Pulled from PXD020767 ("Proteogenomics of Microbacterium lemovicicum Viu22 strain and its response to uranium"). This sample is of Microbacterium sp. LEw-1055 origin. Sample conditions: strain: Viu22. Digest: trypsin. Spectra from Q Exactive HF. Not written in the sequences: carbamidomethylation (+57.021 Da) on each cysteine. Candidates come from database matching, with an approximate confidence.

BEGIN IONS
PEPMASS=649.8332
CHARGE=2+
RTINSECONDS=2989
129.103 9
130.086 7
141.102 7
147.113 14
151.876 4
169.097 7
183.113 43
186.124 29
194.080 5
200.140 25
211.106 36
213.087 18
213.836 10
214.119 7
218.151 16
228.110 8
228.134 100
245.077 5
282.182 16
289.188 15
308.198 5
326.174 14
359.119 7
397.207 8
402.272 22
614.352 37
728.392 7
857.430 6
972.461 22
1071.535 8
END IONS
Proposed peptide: LNVDENPDLAAK
Estimated confidence: 0.99
Modified residues: none | Formula: C55H91N15O21 | Monoisotopic mass: 1297.6514 Da | Mass error: +0.3 ppm | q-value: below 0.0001 | Precursor neutral mass: 1297.652 Da | Order not shown by the fragments: L1-N2, P7-D8
Assignments: 129.103 y1-H2O | 130.086 y1-NH3 | 147.113 y1 | 186.124 int. NV-CO | 200.140 a2 | 211.106 b2-NH3 | 213.087 int. PD | 214.119 int. NV | 218.151 y2 | 228.134 b2 | 245.077 int. DE | 289.188 y3 | 326.174 int. PDL | 359.119 int. DEN | 397.207 int. PDLA | 402.272 y4 | 614.352 y6 | 728.392 y7 | 857.430 y8 | 972.461 y9 | 1071.535 y10